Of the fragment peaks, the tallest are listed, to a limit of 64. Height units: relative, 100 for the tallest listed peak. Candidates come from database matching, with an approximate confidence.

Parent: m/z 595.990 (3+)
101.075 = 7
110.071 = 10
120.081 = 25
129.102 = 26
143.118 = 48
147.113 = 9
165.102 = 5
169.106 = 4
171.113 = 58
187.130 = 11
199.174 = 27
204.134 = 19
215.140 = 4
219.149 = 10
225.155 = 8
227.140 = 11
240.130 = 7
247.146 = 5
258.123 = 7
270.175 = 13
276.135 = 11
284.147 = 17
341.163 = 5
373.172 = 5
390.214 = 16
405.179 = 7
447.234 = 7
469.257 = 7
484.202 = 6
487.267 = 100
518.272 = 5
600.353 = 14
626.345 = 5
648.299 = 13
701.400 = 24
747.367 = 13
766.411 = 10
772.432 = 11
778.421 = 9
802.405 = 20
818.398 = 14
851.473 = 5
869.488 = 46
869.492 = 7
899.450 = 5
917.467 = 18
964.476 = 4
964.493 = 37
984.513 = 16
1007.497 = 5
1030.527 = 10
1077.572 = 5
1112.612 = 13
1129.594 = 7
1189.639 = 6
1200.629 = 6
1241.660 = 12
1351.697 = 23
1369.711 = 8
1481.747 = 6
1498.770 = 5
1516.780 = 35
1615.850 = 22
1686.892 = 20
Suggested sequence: VAVFQEKDPATLPWGK
Conf.: high
Modified residues: none
Elemental formula: C84H128N20O23
Theoretical neutral mass: 1784.9461 Da
Intensity explained: 66%
Cleavages seen: 15 of 15
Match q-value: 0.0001
Precursor neutral mass: 1784.948 Da
Annotation: y4 = 487.267, b2 = 171.113, a2 = 143.118, y8 = 869.488, y13 = 1516.780, y1-H2O = 129.102, imm. F = 120.081, y6 = 701.400, y12-H2O = 1351.697, y14 = 1615.850, y15 = 1686.892, y2 = 204.134, b8 = 917.467, y9 = 984.513, y3 = 390.214, y5 = 600.353, y10 = 1112.612, y11 = 1241.660, int. FQ = 276.135, y7 = 772.432, int. VF-CO = 219.149, y1 = 147.113, y12 = 1369.711, y4-H2O = 469.257, int. FQE = 405.179, y8-H2O = 851.473, int. EKD = 373.172, int. VF = 247.146, y13-H2O = 1498.770, int. PWG = 341.163, int. TL = 215.140

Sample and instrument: Digestion enzyme: trypsin.